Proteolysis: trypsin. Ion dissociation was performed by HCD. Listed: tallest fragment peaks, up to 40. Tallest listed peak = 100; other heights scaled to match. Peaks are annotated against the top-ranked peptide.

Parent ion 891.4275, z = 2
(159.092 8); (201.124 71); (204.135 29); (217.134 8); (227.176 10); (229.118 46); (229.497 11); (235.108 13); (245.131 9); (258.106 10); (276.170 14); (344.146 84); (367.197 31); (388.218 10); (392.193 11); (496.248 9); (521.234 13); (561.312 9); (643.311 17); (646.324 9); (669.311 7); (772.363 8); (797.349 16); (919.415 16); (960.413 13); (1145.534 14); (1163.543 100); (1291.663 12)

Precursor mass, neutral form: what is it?
It comes to 1780.840 Da, via (m/z − 1.00728) × 2.

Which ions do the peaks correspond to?
* 204.135 = y2
* 367.197 = y3
* 496.248 = y4
* 643.311 = y5
* 772.363 = y6
* 919.415 = y7
* 1163.543 = y9
* 646.324 = y10++
* 229.118 = b2
* 344.146 = b3
* 1145.534 = y9-H2O
* 201.124 = a2
* 217.134 = internal PF-CO
* 245.131 = internal PF
* 276.170 = internal FK
* 797.349 = internal PFFEFE

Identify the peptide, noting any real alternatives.
DIDFKPFFEFEYGK (0.99)

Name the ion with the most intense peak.
You are looking at y9 at m/z 1163.543, which corresponds to the last 9 residues (PFFEFEYGK), charge 1+.

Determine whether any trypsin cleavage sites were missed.
Zero.

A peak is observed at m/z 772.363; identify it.
Ion y6 is the peak at m/z 772.363: the last 6 residues (EFEYGK), charge 1+.

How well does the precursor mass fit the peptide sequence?
The error is +3.1 ppm, given a calculated m/z of 891.4247.